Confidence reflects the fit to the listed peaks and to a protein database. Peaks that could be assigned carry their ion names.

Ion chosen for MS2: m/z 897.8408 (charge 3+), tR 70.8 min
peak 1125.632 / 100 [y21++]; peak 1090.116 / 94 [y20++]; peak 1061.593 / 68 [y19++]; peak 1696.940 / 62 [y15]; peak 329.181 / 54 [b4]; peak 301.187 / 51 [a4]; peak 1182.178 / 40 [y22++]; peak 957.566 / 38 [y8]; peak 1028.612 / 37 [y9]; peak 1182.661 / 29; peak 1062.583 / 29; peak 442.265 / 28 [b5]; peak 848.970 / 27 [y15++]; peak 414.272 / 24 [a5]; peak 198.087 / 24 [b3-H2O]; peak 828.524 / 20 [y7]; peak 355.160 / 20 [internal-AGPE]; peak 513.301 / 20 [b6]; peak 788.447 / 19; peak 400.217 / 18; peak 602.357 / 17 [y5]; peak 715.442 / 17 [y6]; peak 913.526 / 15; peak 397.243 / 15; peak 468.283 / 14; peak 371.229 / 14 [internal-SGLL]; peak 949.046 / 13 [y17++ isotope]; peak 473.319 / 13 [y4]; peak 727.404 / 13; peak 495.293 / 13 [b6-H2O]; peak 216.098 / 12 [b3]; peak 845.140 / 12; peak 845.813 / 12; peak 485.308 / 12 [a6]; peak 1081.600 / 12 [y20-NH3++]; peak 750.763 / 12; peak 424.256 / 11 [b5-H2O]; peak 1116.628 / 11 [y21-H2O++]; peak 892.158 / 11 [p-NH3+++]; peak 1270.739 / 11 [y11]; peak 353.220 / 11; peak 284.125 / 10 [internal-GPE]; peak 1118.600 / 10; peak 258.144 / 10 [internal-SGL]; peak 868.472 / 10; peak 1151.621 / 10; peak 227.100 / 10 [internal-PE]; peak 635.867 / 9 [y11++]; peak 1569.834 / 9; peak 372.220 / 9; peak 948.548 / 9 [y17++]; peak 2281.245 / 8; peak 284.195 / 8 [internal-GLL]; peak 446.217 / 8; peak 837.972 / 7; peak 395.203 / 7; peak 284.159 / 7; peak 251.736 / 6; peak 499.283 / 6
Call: ASGLLAGPEAKPVTENKAELIEAVRK 0.99
Explained intensity: 76% | Source protein: 6-phosphogluconate dehydrogenase, decarboxylating (BATR1942_10240, A0ABN3ZBJ5)

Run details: Sampled organism(s): Bacillus atrophaeus ATCC 9372. Experimental condition: strain: ATCC 9372; material: spores; extract: SDS-PAGE single band, trypsin digest. The digesting enzyme was trypsin. Recorded on Q Exactive HF.